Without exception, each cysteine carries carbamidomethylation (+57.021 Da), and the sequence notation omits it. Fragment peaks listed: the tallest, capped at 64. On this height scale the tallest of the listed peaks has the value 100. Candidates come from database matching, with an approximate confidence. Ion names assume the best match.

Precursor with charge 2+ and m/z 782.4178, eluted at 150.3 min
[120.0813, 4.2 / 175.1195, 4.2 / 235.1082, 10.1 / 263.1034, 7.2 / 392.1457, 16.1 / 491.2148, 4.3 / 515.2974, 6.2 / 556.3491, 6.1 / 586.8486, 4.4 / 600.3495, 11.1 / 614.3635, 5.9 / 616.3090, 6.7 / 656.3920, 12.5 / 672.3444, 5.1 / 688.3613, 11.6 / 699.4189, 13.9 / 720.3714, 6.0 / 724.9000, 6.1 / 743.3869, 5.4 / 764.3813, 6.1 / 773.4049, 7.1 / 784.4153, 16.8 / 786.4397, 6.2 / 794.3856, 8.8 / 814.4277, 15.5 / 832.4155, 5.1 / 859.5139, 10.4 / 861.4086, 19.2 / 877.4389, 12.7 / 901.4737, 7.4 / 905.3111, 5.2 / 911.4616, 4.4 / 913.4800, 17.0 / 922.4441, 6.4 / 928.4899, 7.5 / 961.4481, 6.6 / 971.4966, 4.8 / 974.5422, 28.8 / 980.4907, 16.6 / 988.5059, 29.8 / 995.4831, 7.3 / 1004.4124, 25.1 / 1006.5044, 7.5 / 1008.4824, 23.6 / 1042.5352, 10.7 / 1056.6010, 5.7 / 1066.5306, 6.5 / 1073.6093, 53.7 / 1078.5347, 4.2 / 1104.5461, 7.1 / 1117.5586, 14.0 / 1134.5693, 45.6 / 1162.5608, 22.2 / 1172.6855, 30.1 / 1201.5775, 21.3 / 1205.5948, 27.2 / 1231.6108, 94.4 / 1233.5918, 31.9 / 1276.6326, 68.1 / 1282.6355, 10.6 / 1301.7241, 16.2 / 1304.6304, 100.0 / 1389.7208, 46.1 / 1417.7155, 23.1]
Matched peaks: 556.3491 y6; 859.5139 y8 +RF; 974.5422 y9 +D; 1073.6093 y10 +V; 1172.6855 y11 +V; 586.8486 y11^2; 1301.7241 y12 +E; 724.9000 y13^2 +F; 263.1034 b2 +DF; 392.1457 b3 +E; 491.2148 b4 +V; 861.4086 b7 +VDR; 1008.4824 b8 +F; 1162.5608 b10 +PG; 1233.5918 b11 +A; 1304.6304 b12 +A; 1417.7155 b13 +L; 235.1082 a2; 980.4907 a8; 1205.5948 a11; 1276.6326 a12; 1389.7208 a13; 773.4049 prec-H2O^2; 120.0813 imm F
Match: DFEVVDRFPGAALK
Confidence: 0.99
Formula: C72H110N18O21
Calculated monoisotopic mass: 1562.8093 Da
Precursor mass error: +7.5 ppm
Matched intensity: 53%
Bonds covered: 12 of 13
Neutral mass: 1562.821 Da

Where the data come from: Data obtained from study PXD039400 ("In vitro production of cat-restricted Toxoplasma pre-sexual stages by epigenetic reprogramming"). Organisms in this study: Homo sapiens and Toxoplasma gondii RH. The sample: strain: RH AP2XII-1 mAID / AP2XI-2 mAID; material: infected human foreskin fibroblast cells; genotype: AP2XII-1 and AP2XI-2 conditional double knockdown (auxin-inducible degron); treatment: indole-3-acetic acid (AP2 depletion); time: 48 h; medium: DMEM with 10% fetal bovine serum. Enzymatic digestion was performed using trypsin. Instrument used: Q Exactive HF.